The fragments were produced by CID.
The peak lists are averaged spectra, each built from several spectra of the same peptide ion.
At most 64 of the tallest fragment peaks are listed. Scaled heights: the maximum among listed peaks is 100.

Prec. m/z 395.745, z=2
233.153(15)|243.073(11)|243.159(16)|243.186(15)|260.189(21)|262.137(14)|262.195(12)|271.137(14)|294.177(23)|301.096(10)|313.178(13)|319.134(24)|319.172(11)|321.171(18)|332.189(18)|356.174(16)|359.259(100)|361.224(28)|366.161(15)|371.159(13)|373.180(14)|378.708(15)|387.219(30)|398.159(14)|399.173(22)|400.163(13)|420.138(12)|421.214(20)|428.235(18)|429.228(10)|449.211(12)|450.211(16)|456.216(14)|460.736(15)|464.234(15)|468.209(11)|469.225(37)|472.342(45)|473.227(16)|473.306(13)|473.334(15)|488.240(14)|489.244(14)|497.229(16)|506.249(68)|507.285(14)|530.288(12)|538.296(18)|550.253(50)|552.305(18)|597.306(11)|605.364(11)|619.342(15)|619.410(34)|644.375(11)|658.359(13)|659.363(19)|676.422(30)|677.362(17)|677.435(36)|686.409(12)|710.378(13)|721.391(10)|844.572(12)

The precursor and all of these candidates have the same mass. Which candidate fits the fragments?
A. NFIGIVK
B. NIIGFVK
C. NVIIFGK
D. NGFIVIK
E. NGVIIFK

D; NGFIVIK.

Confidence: high
Ions assigned:
243.159	y_2-NH3+
260.189	y_2+
319.134	b_3+
359.259	y_3+
387.219	prec-NH3++
472.342	y_4+
473.306	internal FIVI
619.410	y_5+
644.375	b_6+
676.422	y_6+